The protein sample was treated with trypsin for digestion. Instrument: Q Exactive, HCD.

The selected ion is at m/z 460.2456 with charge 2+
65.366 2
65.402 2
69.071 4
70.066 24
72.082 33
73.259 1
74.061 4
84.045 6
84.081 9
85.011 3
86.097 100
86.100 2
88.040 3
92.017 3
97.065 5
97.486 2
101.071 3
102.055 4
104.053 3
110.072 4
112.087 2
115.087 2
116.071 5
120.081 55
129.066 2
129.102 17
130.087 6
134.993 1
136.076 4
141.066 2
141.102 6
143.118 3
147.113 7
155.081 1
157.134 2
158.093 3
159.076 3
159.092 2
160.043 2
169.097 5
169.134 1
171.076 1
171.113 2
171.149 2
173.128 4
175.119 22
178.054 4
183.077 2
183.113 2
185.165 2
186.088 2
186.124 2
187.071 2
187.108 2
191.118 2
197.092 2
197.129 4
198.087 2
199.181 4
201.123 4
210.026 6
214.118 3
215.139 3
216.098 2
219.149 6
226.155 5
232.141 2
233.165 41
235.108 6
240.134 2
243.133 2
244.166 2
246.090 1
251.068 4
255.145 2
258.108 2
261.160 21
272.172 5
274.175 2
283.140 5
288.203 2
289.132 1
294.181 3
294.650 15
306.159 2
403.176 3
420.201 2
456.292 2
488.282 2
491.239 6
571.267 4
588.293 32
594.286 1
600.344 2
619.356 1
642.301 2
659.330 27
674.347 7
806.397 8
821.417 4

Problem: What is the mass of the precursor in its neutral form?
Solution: Evaluating 2 × (m/z − 1.00728) gives 918.477 Da.

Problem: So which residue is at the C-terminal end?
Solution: R, arginine.

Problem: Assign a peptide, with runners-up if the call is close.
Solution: IFAPANMR
Confidence: very strong, 99%

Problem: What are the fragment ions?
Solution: imm P (70.066) | imm L/I (86.097) | imm M (104.053) | imm R-NH3 (112.087) | imm F (120.081) | int. AP-CO (141.102) | y1-NH3 (158.093) | int. AP (169.097) | y1 (175.119) | int. AN (186.088) | a2 (233.165) | int. APA (240.134) | int. NM (246.090) | b2 (261.160) | int. PAN (283.140) | y2-NH3 (289.132) | y5++ (294.650) | y2 (306.159) | y3-NH3 (403.176) | y3 (420.201) | y4 (491.239) | y5-NH3 (571.267) | y5 (588.293) | y6-NH3 (642.301) | y6 (659.330) | y7 (806.397)

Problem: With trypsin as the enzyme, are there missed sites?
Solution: No missed sites.